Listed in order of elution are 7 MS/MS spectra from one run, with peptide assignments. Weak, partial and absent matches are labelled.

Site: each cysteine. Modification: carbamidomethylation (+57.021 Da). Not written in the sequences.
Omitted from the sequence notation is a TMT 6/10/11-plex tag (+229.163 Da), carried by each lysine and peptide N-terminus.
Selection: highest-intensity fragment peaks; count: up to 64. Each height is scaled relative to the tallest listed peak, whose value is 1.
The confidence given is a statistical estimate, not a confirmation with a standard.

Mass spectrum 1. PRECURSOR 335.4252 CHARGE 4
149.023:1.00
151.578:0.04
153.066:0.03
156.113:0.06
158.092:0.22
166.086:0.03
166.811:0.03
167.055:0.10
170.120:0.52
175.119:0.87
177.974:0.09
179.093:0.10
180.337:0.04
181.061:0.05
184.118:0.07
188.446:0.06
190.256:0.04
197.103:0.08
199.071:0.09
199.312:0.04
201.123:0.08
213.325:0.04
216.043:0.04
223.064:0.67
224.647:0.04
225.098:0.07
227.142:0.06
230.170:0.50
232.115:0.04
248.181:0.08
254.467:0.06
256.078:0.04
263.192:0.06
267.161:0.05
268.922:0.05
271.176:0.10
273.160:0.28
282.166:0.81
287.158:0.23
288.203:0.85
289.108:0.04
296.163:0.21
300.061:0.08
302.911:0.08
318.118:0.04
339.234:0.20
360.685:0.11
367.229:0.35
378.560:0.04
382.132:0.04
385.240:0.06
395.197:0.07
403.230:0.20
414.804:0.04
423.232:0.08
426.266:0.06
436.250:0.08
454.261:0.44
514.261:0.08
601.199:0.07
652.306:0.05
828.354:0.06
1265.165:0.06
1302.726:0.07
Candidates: {"HSHESQDLR picked at isotope +1": 0.99}
Calculated monoisotopic mass: 1336.6687 Da; Explained intensity: 46%; Protein: Histidine-rich glycoprotein (HRG, P04196); Organism: Homo sapiens
Annotation:
149.023:1.00 (n/a)
151.578:0.04 (n/a)
153.066:0.03 (n/a)
156.113:0.06 (n/a)
158.092:0.22 (y1-NH3)
166.086:0.03 (n/a)
166.811:0.03 (n/a)
167.055:0.10 (n/a)
170.120:0.52 (n/a)
175.119:0.87 (y1)
177.974:0.09 (n/a)
179.093:0.10 (n/a)
180.337:0.04 (n/a)
181.061:0.05 (n/a)
184.118:0.07 (b1^2)
188.446:0.06 (n/a)
190.256:0.04 (n/a)
197.103:0.08 (int(SH-CO))
199.071:0.09 (n/a)
199.312:0.04 (n/a)
201.123:0.08 (n/a)
213.325:0.04 (n/a)
216.043:0.04 (n/a)
223.064:0.67 (n/a)
224.647:0.04 (n/a)
225.098:0.07 (int(SH))
227.142:0.06 (n/a)
230.170:0.50 (cleaved tag)
232.115:0.04 (n/a)
248.181:0.08 (n/a)
254.467:0.06 (n/a)
256.078:0.04 (n/a)
263.192:0.06 (n/a)
267.161:0.05 (n/a)
268.922:0.05 (n/a)
271.176:0.10 (y2-NH3)
273.160:0.28 (n/a)
282.166:0.81 (n/a)
287.158:0.23 (b3-H2O^2)
288.203:0.85 (y2)
289.108:0.04 (n/a)
296.163:0.21 (b3^2)
300.061:0.08 (n/a)
302.911:0.08 (n/a)
318.118:0.04 (n/a)
339.234:0.20 (a1)
360.685:0.11 (b4^2)
367.229:0.35 (b1)
378.560:0.04 (n/a)
382.132:0.04 (n/a)
385.240:0.06 (n/a)
395.197:0.07 (b5-H2O^2)
403.230:0.20 (y3)
414.804:0.04 (n/a)
423.232:0.08 (n/a)
426.266:0.06 (a2)
436.250:0.08 (b2-H2O)
454.261:0.44 (b2)
514.261:0.08 (y4-NH3)
601.199:0.07 (n/a)
652.306:0.05 (n/a)
828.354:0.06 (n/a)
1265.165:0.06 (n/a)
1302.726:0.07 (n/a)

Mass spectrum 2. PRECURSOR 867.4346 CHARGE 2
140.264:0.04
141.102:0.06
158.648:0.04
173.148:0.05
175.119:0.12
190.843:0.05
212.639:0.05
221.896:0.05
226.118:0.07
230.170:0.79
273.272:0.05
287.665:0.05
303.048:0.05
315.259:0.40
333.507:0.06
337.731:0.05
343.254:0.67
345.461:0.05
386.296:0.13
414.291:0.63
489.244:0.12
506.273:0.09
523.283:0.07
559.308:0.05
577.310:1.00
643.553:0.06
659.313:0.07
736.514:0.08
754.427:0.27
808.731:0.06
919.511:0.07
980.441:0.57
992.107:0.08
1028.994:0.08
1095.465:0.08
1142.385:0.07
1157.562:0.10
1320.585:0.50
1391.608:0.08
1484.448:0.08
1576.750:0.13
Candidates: {"LAPQN[+0.9840]GGSSDAPAYR": 0.99}
Calculated monoisotopic mass: 1732.8583 Da; Explained intensity: 78%; Protein: Torsin-1A-interacting protein 1 (TOR1AIP1, Q5JTV8); Organism: Homo sapiens
Annotation:
140.264:0.04 (n/a)
141.102:0.06 (n/a)
158.648:0.04 (n/a)
173.148:0.05 (n/a)
175.119:0.12 (y1)
190.843:0.05 (n/a)
212.639:0.05 (n/a)
221.896:0.05 (n/a)
226.118:0.07 (int(PQ))
230.170:0.79 (cleaved tag)
273.272:0.05 (n/a)
287.665:0.05 (n/a)
303.048:0.05 (n/a)
315.259:0.40 (a1)
333.507:0.06 (n/a)
337.731:0.05 (n/a)
343.254:0.67 (b1)
345.461:0.05 (n/a)
386.296:0.13 (a2)
414.291:0.63 (b2)
489.244:0.12 (y4-NH3)
506.273:0.09 (y4)
523.283:0.07 (n/a)
559.308:0.05 (n/a)
577.310:1.00 (y5)
643.553:0.06 (n/a)
659.313:0.07 (n/a)
736.514:0.08 (n/a)
754.427:0.27 (b5)
808.731:0.06 (n/a)
919.511:0.07 (n/a)
980.441:0.57 (y10)
992.107:0.08 (n/a)
1028.994:0.08 (n/a)
1095.465:0.08 (y11)
1142.385:0.07 (n/a)
1157.562:0.10 (b10)
1320.585:0.50 (y13)
1391.608:0.08 (y14)
1484.448:0.08 (n/a)
1576.750:0.13 (n/a)

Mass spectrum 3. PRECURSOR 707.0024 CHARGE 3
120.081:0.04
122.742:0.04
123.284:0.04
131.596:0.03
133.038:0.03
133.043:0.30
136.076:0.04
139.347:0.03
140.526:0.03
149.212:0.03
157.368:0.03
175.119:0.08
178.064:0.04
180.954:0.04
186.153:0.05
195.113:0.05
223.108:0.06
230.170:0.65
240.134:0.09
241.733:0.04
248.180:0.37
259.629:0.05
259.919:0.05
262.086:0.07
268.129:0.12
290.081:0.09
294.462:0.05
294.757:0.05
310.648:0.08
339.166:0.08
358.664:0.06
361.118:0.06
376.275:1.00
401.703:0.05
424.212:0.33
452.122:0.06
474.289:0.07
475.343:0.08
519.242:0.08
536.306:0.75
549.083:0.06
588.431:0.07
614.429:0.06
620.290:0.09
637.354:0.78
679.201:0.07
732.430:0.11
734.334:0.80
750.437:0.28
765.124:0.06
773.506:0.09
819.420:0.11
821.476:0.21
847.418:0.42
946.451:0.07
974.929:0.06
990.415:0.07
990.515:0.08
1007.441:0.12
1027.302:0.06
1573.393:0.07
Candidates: {"ECTNLCCEALTCK picked at isotope +2": 0.99}
Calculated monoisotopic mass: 2115.9827 Da; Explained intensity: 66%; Protein: ADAM DEC1 (ADAMDEC1, O15204); Organism: Homo sapiens
Annotation:
120.081:0.04 (n/a)
122.742:0.04 (n/a)
123.284:0.04 (n/a)
131.596:0.03 (n/a)
133.038:0.03 (n/a)
133.043:0.30 (immonium C(cam))
136.076:0.04 (n/a)
139.347:0.03 (n/a)
140.526:0.03 (n/a)
149.212:0.03 (n/a)
157.368:0.03 (n/a)
175.119:0.08 (n/a)
178.064:0.04 (n/a)
180.954:0.04 (n/a)
186.153:0.05 (n/a)
195.113:0.05 (n/a)
223.108:0.06 (n/a)
230.170:0.65 (cleaved tag)
240.134:0.09 (n/a)
241.733:0.04 (n/a)
248.180:0.37 (n/a)
259.629:0.05 (n/a)
259.919:0.05 (n/a)
262.086:0.07 (int(CT))
268.129:0.12 (n/a)
290.081:0.09 (int(CE))
294.462:0.05 (n/a)
294.757:0.05 (n/a)
310.648:0.08 (n/a)
339.166:0.08 (n/a)
358.664:0.06 (n/a)
361.118:0.06 (int(CEA))
376.275:1.00 (y1)
401.703:0.05 (n/a)
424.212:0.33 (n/a)
452.122:0.06 (n/a)
474.289:0.07 (n/a)
475.343:0.08 (n/a)
519.242:0.08 (b2)
536.306:0.75 (y2)
549.083:0.06 (n/a)
588.431:0.07 (n/a)
614.429:0.06 (n/a)
620.290:0.09 (b3)
637.354:0.78 (y3)
679.201:0.07 (n/a)
732.430:0.11 (y4-H2O)
734.334:0.80 (b4)
750.437:0.28 (y4)
765.124:0.06 (n/a)
773.506:0.09 (n/a)
819.420:0.11 (a5)
821.476:0.21 (y5)
847.418:0.42 (b5)
946.451:0.07 (n/a)
974.929:0.06 (n/a)
990.415:0.07 (b6-NH3)
990.515:0.08 (n/a)
1007.441:0.12 (b6)
1027.302:0.06 (n/a)
1573.393:0.07 (n/a)

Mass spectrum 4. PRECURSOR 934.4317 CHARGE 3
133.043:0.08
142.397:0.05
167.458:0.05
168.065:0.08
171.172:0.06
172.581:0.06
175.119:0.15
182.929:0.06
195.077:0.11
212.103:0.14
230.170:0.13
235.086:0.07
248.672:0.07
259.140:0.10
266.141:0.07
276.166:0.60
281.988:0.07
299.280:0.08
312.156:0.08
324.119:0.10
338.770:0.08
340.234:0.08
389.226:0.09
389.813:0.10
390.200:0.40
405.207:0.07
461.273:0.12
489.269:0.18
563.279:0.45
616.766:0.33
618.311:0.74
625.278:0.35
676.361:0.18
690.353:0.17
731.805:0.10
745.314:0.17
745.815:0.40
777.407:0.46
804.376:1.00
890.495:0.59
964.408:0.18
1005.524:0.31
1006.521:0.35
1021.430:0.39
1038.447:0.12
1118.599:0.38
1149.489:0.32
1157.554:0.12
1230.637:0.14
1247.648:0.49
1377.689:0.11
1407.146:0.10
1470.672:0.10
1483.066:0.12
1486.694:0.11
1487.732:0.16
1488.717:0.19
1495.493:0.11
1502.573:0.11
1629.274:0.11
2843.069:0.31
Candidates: {"CVEADCGQM[+15.9949]QEELDLTISAETR picked at isotope +1": 0.90}
Calculated monoisotopic mass: 2799.2564 Da; Explained intensity: 62%; Protein: Complement C5 (C5, P01031); Organism: Homo sapiens
Annotation:
133.043:0.08 (immonium C(cam))
142.397:0.05 (n/a)
167.458:0.05 (n/a)
168.065:0.08 (n/a)
171.172:0.06 (n/a)
172.581:0.06 (n/a)
175.119:0.15 (y1)
182.929:0.06 (n/a)
195.077:0.11 (n/a)
212.103:0.14 (n/a)
230.170:0.13 (cleaved tag)
235.086:0.07 (n/a)
248.672:0.07 (n/a)
259.140:0.10 (y2-NH3)
266.141:0.07 (n/a)
276.166:0.60 (y2)
281.988:0.07 (n/a)
299.280:0.08 (n/a)
312.156:0.08 (n/a)
324.119:0.10 (n/a)
338.770:0.08 (n/a)
340.234:0.08 (n/a)
389.226:0.09 (n/a)
389.813:0.10 (n/a)
390.200:0.40 (b1)
405.207:0.07 (y3)
461.273:0.12 (a2)
489.269:0.18 (b2)
563.279:0.45 (y5)
616.766:0.33 (n/a)
618.311:0.74 (b3)
625.278:0.35 (n/a)
676.361:0.18 (y6)
690.353:0.17 (n/a)
731.805:0.10 (n/a)
745.314:0.17 (n/a)
745.815:0.40 (n/a)
777.407:0.46 (y7)
804.376:1.00 (b5)
890.495:0.59 (y8)
964.408:0.18 (b6)
1005.524:0.31 (y9)
1006.521:0.35 (y9 isotope)
1021.430:0.39 (b7)
1038.447:0.12 (n/a)
1118.599:0.38 (y10)
1149.489:0.32 (b8)
1157.554:0.12 (n/a)
1230.637:0.14 (n/a)
1247.648:0.49 (y11)
1377.689:0.11 (n/a)
1407.146:0.10 (n/a)
1470.672:0.10 (n/a)
1483.066:0.12 (n/a)
1486.694:0.11 (n/a)
1487.732:0.16 (y13-NH3)
1488.717:0.19 (n/a)
1495.493:0.11 (n/a)
1502.573:0.11 (n/a)
1629.274:0.11 (n/a)
2843.069:0.31 (n/a)

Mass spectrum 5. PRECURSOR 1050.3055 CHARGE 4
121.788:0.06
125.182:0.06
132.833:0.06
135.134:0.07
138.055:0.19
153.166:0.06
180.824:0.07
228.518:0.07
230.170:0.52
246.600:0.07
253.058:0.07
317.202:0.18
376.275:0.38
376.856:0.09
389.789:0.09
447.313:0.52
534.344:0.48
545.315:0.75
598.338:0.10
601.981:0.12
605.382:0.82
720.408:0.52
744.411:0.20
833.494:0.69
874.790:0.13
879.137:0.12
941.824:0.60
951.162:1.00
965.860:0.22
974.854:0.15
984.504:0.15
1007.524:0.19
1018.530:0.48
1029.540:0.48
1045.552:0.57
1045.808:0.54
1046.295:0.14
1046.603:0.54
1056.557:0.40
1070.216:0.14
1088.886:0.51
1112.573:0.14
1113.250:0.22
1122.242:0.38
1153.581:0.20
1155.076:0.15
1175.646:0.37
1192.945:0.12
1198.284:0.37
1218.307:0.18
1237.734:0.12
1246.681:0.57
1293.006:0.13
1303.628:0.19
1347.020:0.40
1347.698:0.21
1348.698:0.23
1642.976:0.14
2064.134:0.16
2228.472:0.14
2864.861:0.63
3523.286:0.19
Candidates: {"SLDGAAAVDSADRSPRPTSAPAITQGQVAEGGVLDASAK picked at isotope +3": 0.80}
Annotation:
121.788:0.06 (n/a)
125.182:0.06 (n/a)
132.833:0.06 (n/a)
135.134:0.07 (n/a)
138.055:0.19 (n/a)
153.166:0.06 (n/a)
180.824:0.07 (n/a)
228.518:0.07 (n/a)
230.170:0.52 (cleaved tag)
246.600:0.07 (n/a)
253.058:0.07 (n/a)
317.202:0.18 (b1)
376.275:0.38 (y1)
376.856:0.09 (n/a)
389.789:0.09 (n/a)
447.313:0.52 (y2)
534.344:0.48 (y3)
545.315:0.75 (b3)
598.338:0.10 (n/a)
601.981:0.12 (n/a)
605.382:0.82 (y4)
720.408:0.52 (y5)
744.411:0.20 (b6)
833.494:0.69 (y6)
874.790:0.13 (n/a)
879.137:0.12 (n/a)
941.824:0.60 (n/a)
951.162:1.00 (n/a)
965.860:0.22 (n/a)
974.854:0.15 (n/a)
984.504:0.15 (n/a)
1007.524:0.19 (b29^3)
1018.530:0.48 (n/a)
1029.540:0.48 (b9)
1045.552:0.57 (n/a)
1045.808:0.54 (n/a)
1046.295:0.14 (n/a)
1046.603:0.54 (y9)
1056.557:0.40 (n/a)
1070.216:0.14 (n/a)
1088.886:0.51 (n/a)
1112.573:0.14 (n/a)
1113.250:0.22 (n/a)
1122.242:0.38 (n/a)
1153.581:0.20 (b22-NH3^2)
1155.076:0.15 (n/a)
1175.646:0.37 (y10)
1192.945:0.12 (n/a)
1198.284:0.37 (n/a)
1218.307:0.18 (n/a)
1237.734:0.12 (n/a)
1246.681:0.57 (y11)
1293.006:0.13 (n/a)
1303.628:0.19 (n/a)
1347.020:0.40 (n/a)
1347.698:0.21 (n/a)
1348.698:0.23 (n/a)
1642.976:0.14 (n/a)
2064.134:0.16 (n/a)
2228.472:0.14 (n/a)
2864.861:0.63 (n/a)
3523.286:0.19 (n/a)

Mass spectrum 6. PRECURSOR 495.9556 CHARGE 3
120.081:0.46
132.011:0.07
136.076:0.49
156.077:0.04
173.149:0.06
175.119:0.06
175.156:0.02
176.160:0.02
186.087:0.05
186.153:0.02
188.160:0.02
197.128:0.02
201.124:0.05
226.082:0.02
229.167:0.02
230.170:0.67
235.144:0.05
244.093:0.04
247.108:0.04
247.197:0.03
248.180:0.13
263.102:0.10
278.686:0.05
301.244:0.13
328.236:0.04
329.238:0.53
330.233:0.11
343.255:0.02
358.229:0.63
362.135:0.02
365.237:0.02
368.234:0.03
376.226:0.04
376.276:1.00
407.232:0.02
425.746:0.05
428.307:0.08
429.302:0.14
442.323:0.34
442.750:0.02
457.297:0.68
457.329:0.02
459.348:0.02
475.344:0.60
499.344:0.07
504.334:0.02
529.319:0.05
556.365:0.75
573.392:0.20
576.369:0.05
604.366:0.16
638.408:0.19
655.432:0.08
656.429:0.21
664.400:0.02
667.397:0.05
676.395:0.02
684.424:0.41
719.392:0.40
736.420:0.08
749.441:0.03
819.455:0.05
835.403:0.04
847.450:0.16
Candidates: {"QVFDQYVK picked at isotope +1": 0.99}
Calculated monoisotopic mass: 1483.8441 Da; Explained intensity: 59%; Protein: Transcription elongation regulator 1 (TCERG1, O14776); Organism: Homo sapiens
Annotation:
120.081:0.46 (immonium F)
132.011:0.07 (n/a)
136.076:0.49 (immonium Y)
156.077:0.04 (n/a)
173.149:0.06 (n/a)
175.119:0.06 (n/a)
175.156:0.02 (n/a)
176.160:0.02 (n/a)
186.087:0.05 (n/a)
186.153:0.02 (n/a)
188.160:0.02 (n/a)
197.128:0.02 (n/a)
201.124:0.05 (n/a)
226.082:0.02 (n/a)
229.167:0.02 (n/a)
230.170:0.67 (cleaved tag)
235.144:0.05 (n/a)
244.093:0.04 (int(DQ))
247.108:0.04 (n/a)
247.197:0.03 (n/a)
248.180:0.13 (n/a)
263.102:0.10 (int(FD))
278.686:0.05 (n/a)
301.244:0.13 (n/a)
328.236:0.04 (n/a)
329.238:0.53 (n/a)
330.233:0.11 (a1)
343.255:0.02 (n/a)
358.229:0.63 (b1)
362.135:0.02 (n/a)
365.237:0.02 (n/a)
368.234:0.03 (n/a)
376.226:0.04 (n/a)
376.276:1.00 (y1)
407.232:0.02 (n/a)
425.746:0.05 (n/a)
428.307:0.08 (n/a)
429.302:0.14 (a2)
442.323:0.34 (n/a)
442.750:0.02 (n/a)
457.297:0.68 (b2)
457.329:0.02 (n/a)
459.348:0.02 (n/a)
475.344:0.60 (y2)
499.344:0.07 (n/a)
504.334:0.02 (n/a)
529.319:0.05 (n/a)
556.365:0.75 (n/a)
573.392:0.20 (n/a)
576.369:0.05 (a3)
604.366:0.16 (b3)
638.408:0.19 (y3)
655.432:0.08 (n/a)
656.429:0.21 (n/a)
664.400:0.02 (n/a)
667.397:0.05 (n/a)
676.395:0.02 (n/a)
684.424:0.41 (n/a)
719.392:0.40 (b4)
736.420:0.08 (n/a)
749.441:0.03 (y4-NH3)
819.455:0.05 (a5)
835.403:0.04 (n/a)
847.450:0.16 (b5)

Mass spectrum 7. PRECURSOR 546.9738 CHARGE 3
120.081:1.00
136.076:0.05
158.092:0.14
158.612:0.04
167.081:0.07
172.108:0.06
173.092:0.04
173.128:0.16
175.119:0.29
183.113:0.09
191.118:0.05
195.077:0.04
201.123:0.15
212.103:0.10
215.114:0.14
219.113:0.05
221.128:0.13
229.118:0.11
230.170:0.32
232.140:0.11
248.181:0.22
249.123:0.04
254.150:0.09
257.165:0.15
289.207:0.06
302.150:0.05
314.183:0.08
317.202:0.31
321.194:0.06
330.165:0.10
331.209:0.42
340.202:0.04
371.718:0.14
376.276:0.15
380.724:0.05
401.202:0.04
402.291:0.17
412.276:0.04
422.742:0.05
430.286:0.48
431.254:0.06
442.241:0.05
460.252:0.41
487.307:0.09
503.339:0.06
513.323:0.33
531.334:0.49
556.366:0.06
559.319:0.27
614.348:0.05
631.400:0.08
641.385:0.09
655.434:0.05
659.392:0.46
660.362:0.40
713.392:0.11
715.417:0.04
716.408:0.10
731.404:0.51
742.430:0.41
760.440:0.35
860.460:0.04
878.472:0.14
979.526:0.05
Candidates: {"SLTQTFATVEVGR picked at isotope +1": 0.99}
Calculated monoisotopic mass: 1636.8987 Da; Explained intensity: 83%; Protein: Deoxynucleotidyltransferase terminal-interacting protein 2 (DNTTIP2, Q5QJE6); Organism: Homo sapiens
Annotation:
120.081:1.00 (immonium F)
136.076:0.05 (n/a)
158.092:0.14 (y1-NH3)
158.612:0.04 (n/a)
167.081:0.07 (n/a)
172.108:0.06 (n/a)
173.092:0.04 (int(AT))
173.128:0.16 (int(TV-CO))
175.119:0.29 (y1)
183.113:0.09 (int(TV-H2O))
191.118:0.05 (int(FA-CO))
195.077:0.04 (n/a)
201.123:0.15 (int(TV))
212.103:0.10 (n/a)
215.114:0.14 (y2-NH3)
219.113:0.05 (int(FA))
221.128:0.13 (int(TF-CO))
229.118:0.11 (int(VE))
230.170:0.32 (cleaved tag)
232.140:0.11 (y2)
248.181:0.22 (n/a)
249.123:0.04 (int(TF))
254.150:0.09 (n/a)
257.165:0.15 (n/a)
289.207:0.06 (a1)
302.150:0.05 (n/a)
314.183:0.08 (y3-NH3)
317.202:0.31 (b1)
321.194:0.06 (n/a)
330.165:0.10 (int(TVE))
331.209:0.42 (y3)
340.202:0.04 (n/a)
371.718:0.14 (n/a)
376.276:0.15 (n/a)
380.724:0.05 (n/a)
401.202:0.04 (int(ATVE))
402.291:0.17 (a2)
412.276:0.04 (b2-H2O)
422.742:0.05 (n/a)
430.286:0.48 (b2)
431.254:0.06 (n/a)
442.241:0.05 (y4-H2O)
460.252:0.41 (y4)
487.307:0.09 (n/a)
503.339:0.06 (a3)
513.323:0.33 (b3-H2O)
531.334:0.49 (b3)
556.366:0.06 (n/a)
559.319:0.27 (y5)
614.348:0.05 (n/a)
631.400:0.08 (a4)
641.385:0.09 (b4-H2O)
655.434:0.05 (n/a)
659.392:0.46 (b4)
660.362:0.40 (y6)
713.392:0.11 (y7-H2O)
715.417:0.04 (n/a)
716.408:0.10 (n/a)
731.404:0.51 (y7)
742.430:0.41 (b5-H2O)
760.440:0.35 (b5)
860.460:0.04 (y8-H2O)
878.472:0.14 (y8)
979.526:0.05 (y9)

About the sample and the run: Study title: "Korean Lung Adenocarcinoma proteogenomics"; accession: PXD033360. The sample is from Homo sapiens. The sample: material: lung tissue; clinical group: never-smoker lung adenocarcinoma without EGFR or ALK alteration; extract: tryptic peptides, high-pH reversed-phase fraction, global proteome; fraction: 5. Digestion of the proteins employed trypsin. Peptides were fragmented with HCD and the spectra were recorded on Q Exactive.